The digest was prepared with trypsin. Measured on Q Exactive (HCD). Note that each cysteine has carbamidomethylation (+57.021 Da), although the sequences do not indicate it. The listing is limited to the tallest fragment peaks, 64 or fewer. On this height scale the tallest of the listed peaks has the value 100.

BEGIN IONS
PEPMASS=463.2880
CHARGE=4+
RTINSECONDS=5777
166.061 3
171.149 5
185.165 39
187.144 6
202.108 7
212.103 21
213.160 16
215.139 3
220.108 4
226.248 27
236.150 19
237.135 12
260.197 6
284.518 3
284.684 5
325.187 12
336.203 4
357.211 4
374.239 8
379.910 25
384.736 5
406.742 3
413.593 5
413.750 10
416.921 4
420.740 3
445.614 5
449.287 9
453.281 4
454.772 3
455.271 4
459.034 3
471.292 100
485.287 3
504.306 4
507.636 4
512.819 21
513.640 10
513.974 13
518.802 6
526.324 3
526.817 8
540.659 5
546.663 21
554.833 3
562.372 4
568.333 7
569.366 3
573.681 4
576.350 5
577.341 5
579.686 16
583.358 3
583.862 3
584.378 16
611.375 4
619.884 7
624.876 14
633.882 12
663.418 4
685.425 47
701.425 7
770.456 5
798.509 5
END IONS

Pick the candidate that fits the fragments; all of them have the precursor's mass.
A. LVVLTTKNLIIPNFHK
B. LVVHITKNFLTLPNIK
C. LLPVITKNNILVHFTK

B, LVVHITKNFLTLPNIK.

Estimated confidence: 0.99
Explained peaks: 185.165 a2 | 187.144 IT-CO internal | 212.103 PN internal | 213.160 b2 | 215.139 IT internal | 236.150 y4^2+ | 237.135 VH internal | 260.197 y2 | 325.187 LPN internal | 336.203 VVH internal | 357.211 y3-NH3 | 374.239 y3 | 449.287 b4 | 453.281 b8^2+ | 459.034 p-NH3^4+ | 471.292 y4 | 513.640 y13^3+ | 513.974 y13^3+ 13C | 526.817 b9^2+ | 546.663 y14^3+ | 562.372 b5 | 579.686 y15^3+ | 583.358 b10^2+ | 583.862 b10^2+ 13C | 584.378 y5 | 624.876 b11-H2O^2+ | 633.882 b11^2+ | 663.418 b6 | 685.425 y6 | 701.425 y12^2+ | 798.509 y7